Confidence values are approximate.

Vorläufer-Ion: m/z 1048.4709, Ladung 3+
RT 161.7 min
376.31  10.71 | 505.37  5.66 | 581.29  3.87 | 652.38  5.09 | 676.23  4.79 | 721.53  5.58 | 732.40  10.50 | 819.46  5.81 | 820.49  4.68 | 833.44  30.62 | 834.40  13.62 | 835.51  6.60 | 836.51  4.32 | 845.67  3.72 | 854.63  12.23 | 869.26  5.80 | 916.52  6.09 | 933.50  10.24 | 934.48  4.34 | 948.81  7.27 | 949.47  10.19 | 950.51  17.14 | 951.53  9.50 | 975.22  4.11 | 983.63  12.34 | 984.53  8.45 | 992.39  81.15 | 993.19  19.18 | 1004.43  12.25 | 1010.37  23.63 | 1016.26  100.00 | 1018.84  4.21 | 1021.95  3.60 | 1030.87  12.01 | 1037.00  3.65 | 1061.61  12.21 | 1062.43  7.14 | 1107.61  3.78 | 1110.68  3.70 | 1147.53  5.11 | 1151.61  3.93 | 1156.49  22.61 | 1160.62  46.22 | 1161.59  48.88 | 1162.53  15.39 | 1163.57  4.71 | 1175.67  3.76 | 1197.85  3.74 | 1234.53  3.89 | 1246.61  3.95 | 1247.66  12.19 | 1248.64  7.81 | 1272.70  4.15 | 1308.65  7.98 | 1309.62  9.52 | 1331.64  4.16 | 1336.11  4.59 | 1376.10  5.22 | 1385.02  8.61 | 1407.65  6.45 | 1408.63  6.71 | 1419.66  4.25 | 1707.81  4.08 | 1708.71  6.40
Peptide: (+229.16)-QQMDTPMVSC(+57.02)GNEQFLDNS(+79.97)FEK(+229.16)
Confidence: confident
Monoisotopic mass: 3142.3853 Da | Intensity explained: 72% | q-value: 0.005 | Protein match: Centriolar coiled-coil protein of 110 kDa (CCP110, O43303) | Position in protein: 562-583 | Taxon: Homo sapiens | Observed mass: 3142.391 Da | Order taken from the database: Q1-D4, P6-M7, G11-E13, L16-D17
Matched peaks:
- y1, 376.31
- y2, 505.37
- y3, 652.38
- y4-H3PO4, 721.53
- b4, 732.40
- y4, 819.46
- b5, 833.44
- b5 13C, 834.40
- b13 2+, 854.63
- y5-NH3, 916.52
- y5, 933.50
- y5 13C, 934.48
- y6-H3PO4, 950.51
- y6-H3PO4 13C, 951.53
- y14-H2O 2+ or b15-NH3 2+, 983.63
- y14 2+ or b15 2+, 992.39
- precursor-H3PO4 3+, 1016.26
- b7, 1061.61
- b7 13C, 1062.43
- y17 2+, 1156.49
- b8, 1160.62
- y7, 1161.59
- y7 13C, 1162.53
- b19 2+, 1246.61
- b9, 1247.66
- b9 13C, 1248.64
- y8, 1308.65
- b10, 1407.65
- b10 13C, 1408.63
- y9-NH3, 1419.66
- b13, 1707.81

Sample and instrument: Sample from Homo sapiens. Recorded for this sample: run type: fraction series; strain: Jurkat; material: cells; health: T-cell acute lymphoblastic leukemia cell line; time: 4 hours; tmt channels: vehicle (DMSO) x3, ALV1 1 µM, ALV2 1 µM; fraction: 24. Protease for the digest: trypsin. Fragment spectra were generated by CID and measured on Orbitrap Fusion Lumos. Low-resolution MS/MS; allow 0.5 m/z on fragment masses.